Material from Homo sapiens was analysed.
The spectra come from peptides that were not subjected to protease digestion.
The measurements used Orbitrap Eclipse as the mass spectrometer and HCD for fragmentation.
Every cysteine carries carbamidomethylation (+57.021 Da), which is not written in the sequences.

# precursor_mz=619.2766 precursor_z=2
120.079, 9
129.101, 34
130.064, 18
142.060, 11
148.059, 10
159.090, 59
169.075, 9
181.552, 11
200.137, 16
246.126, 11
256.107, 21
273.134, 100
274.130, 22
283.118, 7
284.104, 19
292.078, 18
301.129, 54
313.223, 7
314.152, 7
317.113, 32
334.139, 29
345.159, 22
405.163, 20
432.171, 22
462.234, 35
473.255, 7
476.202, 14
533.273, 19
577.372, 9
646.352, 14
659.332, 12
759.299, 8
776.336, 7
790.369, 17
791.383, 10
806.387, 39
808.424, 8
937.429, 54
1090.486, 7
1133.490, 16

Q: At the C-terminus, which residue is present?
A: Glutamate (E).

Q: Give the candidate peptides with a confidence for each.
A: NWMCLAKWE (0.99)

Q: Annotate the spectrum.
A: 148.059 -> y1, 159.090 -> W immonium, 200.137 -> internal AK, 273.134 -> a2, 283.118 -> b2-H2O, 284.104 -> b2-NH3, 292.078 -> internal MC, 301.129 -> b2, 313.223 -> internal LAK, 334.139 -> y2, 345.159 -> internal CLA, 405.163 -> internal MCL, 432.171 -> b3, 462.234 -> y3, 473.255 -> internal CLAK, 476.202 -> internal MCLA, 533.273 -> y4, 646.352 -> y5, 759.299 -> b6-NH3, 776.336 -> b6, 806.387 -> y6, 937.429 -> y7, 1090.486 -> b8

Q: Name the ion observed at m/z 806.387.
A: m/z 806.387 is identified as y6, representing the last 6 residues (CLAKWE), charge 1+.

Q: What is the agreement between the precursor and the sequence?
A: Using the theoretical m/z of 619.2783, one obtains an error of -2.7 ppm.

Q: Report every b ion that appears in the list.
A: b2, b3, b6 and b8.